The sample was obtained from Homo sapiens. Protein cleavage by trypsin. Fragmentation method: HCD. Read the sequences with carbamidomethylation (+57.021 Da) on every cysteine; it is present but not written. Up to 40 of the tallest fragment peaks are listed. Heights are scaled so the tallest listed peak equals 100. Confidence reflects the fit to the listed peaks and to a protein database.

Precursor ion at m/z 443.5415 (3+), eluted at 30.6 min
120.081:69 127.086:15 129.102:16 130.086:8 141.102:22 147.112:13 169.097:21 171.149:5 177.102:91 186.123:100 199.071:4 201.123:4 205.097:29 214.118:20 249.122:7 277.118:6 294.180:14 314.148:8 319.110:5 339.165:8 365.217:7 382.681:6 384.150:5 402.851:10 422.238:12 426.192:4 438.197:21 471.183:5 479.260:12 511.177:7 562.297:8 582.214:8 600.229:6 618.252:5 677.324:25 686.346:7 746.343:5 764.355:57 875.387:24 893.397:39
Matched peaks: y1+ +K = 147.11, y2+ +F = 294.18, y3+ +A = 365.22, y4+ +G = 422.24, y5+ +G = 479.26, b2+ +NV = 214.12, y1-H2O+ = 129.10, y1-NH3+ = 130.09, y6-H2O+ = 562.30, y7-H2O+ = 677.32, y7-H2O++ = 339.17, y8-H2O+ = 764.36, y8-H2O++ = 382.68, y9-H2O+ = 893.40, a2+ = 186.12, internal GF-CO = 177.10, internal GF = 205.10, internal FE-CO = 249.12, internal FE = 277.12, immonium F = 120.08
Potential peptides:
1. NVGFESDTGGAFK, 99%
Formula: C58H85N15O21 | Calculated monoisotopic mass: 1327.6044 Da | Bond coverage: 6 of 12 | Protein match: Nuclear pore complex protein Nup50 (NUP50, Q9UKX7) | Position in protein: 47-59 | Organism: Homo sapiens | Observed mass: 1327.603 Da | Residues whose order the peaks leave open: N1-V2, G3-T8